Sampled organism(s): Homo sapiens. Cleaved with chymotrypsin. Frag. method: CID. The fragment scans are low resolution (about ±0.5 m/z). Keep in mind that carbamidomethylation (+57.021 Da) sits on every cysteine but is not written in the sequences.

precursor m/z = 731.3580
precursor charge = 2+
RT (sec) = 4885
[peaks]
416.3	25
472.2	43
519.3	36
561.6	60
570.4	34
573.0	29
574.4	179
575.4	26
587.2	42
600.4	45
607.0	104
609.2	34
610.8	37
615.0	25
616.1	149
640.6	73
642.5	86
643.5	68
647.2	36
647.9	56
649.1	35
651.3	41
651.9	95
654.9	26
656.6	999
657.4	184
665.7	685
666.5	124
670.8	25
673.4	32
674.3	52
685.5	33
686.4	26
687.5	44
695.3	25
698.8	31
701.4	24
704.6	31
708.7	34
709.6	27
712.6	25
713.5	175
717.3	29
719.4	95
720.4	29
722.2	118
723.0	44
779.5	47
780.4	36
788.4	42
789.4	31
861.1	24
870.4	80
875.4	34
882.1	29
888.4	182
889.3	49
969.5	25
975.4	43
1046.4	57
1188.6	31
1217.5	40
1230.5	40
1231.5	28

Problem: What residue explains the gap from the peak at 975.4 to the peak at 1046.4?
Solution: With a residue mass of 71.0, alanine (A) matches the gap of 71.0.

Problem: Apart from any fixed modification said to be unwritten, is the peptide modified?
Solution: Negative.

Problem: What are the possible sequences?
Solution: SVSPTDSDVSAGNIL
Confidence: 0.99

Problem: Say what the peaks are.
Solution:
416.3 → y4
472.2 → b5
574.4 → y6
575.4 → y6 M+1
587.2 → b6
673.4 → y7
674.3 → b7
722.2 → prec-18(2+)
788.4 → y8
870.4 → b9-18
875.4 → y9
888.4 → b9
889.3 → b9 M+1
975.4 → b10
1046.4 → b11
1188.6 → y12
1217.5 → b13

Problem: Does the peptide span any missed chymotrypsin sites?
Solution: Missed sites: 0.